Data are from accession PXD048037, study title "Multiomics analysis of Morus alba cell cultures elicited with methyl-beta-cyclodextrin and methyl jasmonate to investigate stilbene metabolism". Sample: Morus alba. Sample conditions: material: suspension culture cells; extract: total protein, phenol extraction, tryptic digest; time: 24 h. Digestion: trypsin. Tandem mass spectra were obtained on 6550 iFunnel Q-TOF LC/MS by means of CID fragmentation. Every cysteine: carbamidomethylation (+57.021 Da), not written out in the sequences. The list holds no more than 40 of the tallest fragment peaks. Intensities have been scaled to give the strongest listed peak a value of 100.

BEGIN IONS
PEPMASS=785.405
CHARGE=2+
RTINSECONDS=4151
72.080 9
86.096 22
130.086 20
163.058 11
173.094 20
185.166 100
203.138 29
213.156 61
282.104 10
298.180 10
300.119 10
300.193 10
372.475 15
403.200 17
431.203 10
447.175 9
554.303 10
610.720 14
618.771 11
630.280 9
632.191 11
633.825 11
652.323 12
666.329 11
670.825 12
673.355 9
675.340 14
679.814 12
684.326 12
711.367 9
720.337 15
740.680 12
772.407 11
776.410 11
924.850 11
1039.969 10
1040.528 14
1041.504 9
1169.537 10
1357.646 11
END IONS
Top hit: VLSTEEIDEHLTAI (70%) or another sequence or form (30%)
Annotation: 203.14: y2 +AI, 1040.53: y9, 1357.65: y12 +STE, 213.16: b2 +VL, 300.19: b3 +S, 772.41: b7, 633.83: b11++, 684.33: b12++ +T, 675.34: b12-H2O++, 185.17: a2, 776.41: precursor-H2O++, 447.18: int STEE, 72.08: imm V, 86.10: imm L/I